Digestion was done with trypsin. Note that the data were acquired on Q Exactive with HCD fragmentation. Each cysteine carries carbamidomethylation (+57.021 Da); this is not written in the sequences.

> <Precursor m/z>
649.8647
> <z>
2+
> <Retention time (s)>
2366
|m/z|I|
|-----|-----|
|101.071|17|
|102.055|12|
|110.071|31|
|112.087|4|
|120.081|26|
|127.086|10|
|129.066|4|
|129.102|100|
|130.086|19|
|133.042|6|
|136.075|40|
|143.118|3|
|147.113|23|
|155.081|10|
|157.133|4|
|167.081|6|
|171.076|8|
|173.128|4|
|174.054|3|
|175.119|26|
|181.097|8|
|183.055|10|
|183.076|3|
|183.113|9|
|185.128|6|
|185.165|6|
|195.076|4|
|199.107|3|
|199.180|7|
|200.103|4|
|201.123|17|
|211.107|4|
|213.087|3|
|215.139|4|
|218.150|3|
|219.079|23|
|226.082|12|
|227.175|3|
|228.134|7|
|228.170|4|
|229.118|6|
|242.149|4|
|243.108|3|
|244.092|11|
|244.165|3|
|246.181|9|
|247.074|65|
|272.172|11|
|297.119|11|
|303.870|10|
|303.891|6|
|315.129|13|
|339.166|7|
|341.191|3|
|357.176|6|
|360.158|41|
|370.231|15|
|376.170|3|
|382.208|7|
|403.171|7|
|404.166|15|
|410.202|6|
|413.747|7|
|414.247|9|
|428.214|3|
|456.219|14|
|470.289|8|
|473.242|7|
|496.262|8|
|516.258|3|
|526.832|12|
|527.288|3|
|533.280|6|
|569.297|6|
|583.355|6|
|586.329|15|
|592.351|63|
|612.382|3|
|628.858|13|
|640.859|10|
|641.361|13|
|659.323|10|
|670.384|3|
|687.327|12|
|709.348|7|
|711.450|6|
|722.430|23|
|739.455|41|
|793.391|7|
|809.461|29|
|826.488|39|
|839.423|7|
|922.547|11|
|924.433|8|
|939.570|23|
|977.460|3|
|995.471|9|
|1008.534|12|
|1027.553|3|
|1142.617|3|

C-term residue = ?
Arginine, R.

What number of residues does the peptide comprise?
Length: 11 residues.

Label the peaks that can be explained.
* 112.087 = imm(R-NH3)
* 175.119 = y1
* 219.079 = a2
* 247.074 = b2
* 272.172 = y2
* 360.158 = b3
* 370.231 = y6++
* 413.747 = y7++
* 470.289 = y8++
* 473.242 = b4
* 526.832 = y9++
* 592.351 = y10++
* 640.859 = precursor-H2O++
* 641.361 = precursor-H2O++ isotope
* 722.430 = y6-NH3
* 739.455 = y6
* 809.461 = y7-NH3
* 826.488 = y7
* 922.547 = y8-NH3
* 939.570 = y8
* 1027.553 = b9

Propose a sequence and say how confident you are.
DMLLSPTLRPR
Posterior probability: 99%

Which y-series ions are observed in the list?
y1, y2, y6, y7, y8, y9 and y10.

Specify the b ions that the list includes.
b2, b3, b4 and b9.

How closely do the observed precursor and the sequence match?
Theoretical m/z = 649.8661, thus error = -2.1 ppm.